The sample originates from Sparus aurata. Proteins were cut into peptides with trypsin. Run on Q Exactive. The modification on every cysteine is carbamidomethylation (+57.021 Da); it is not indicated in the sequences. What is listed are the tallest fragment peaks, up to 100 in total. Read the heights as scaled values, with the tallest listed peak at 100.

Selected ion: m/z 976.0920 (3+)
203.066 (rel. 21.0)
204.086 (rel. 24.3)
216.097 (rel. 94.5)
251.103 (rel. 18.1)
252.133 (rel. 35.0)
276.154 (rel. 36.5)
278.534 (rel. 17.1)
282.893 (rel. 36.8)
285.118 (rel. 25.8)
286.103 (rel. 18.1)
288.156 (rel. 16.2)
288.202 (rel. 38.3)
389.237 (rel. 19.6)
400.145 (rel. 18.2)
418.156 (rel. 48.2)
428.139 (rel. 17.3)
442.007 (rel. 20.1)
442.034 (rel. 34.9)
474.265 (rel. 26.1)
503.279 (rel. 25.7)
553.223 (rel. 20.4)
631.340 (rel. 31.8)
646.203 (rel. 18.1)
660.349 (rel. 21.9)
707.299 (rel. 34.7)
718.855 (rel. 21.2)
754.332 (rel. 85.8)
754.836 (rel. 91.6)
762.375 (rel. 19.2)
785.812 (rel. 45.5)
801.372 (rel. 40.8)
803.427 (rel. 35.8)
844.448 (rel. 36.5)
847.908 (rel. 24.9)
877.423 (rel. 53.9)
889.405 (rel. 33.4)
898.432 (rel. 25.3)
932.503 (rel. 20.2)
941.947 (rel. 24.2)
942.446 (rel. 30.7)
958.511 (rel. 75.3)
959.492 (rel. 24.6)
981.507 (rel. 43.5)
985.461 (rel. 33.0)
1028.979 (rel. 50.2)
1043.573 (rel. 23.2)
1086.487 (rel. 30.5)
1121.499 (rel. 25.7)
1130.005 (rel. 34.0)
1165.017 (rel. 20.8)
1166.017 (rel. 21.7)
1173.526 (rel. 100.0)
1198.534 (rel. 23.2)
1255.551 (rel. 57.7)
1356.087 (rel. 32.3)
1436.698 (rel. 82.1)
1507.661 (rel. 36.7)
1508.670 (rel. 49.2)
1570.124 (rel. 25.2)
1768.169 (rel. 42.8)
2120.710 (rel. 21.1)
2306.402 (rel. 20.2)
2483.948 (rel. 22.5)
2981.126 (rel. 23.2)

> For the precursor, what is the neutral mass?
Computed: 2925.254 Da. Method: (m/z − 1.00728) × 3.

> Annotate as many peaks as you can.
* 276.154 = y2 +EK
* 389.237 = y3 +L
* 503.279 = y4 +N
* 631.340 = y5 +Q
* 844.448 = y7 +NV
* 981.507 = y8 +H
* 1436.698 = y12
* 718.855 = y12++
* 762.375 = y13++ +S
* 847.908 = y15++ +GN
* 898.432 = y16++ +T
* 941.947 = y17++ +S
* 985.461 = y18++ +S
* 1028.979 = y19++ +S
* 1086.487 = y20++ +D
* 1130.005 = y21++ +S
* 1173.526 = y22++ +S
* 1356.087 = y25++ +SDY
* 216.097 = b2 +NT
* 418.156 = b4 +SD
* 1121.499 = y21-NH3++
* 1165.017 = y22-NH3++
* 285.118 = b3-H2O
* 286.103 = b3-NH3
* 400.145 = b4-H2O
* 203.066 = internal SD
* 251.103 = internal YS
* 942.446 = y17++ isotope

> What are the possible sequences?
NTSDYSSDSSSTGNSPETQHNVQNLEK
Assignment confidence: near certain
Other candidates: none

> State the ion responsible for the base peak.
The identity of the m/z 1173.526 peak is y22++: the last 22 residues (SSDSSSTGNSPETQHNVQNLEK), charge 2+.

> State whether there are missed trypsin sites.
It has none.

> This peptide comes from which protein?
Rho GTPase activating protein 27 (ARHGAP27, A0A671YAS6), residues 554 to 580.

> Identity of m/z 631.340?
That peak, m/z 631.340, is y5: the last 5 residues (QNLEK), charge 1+.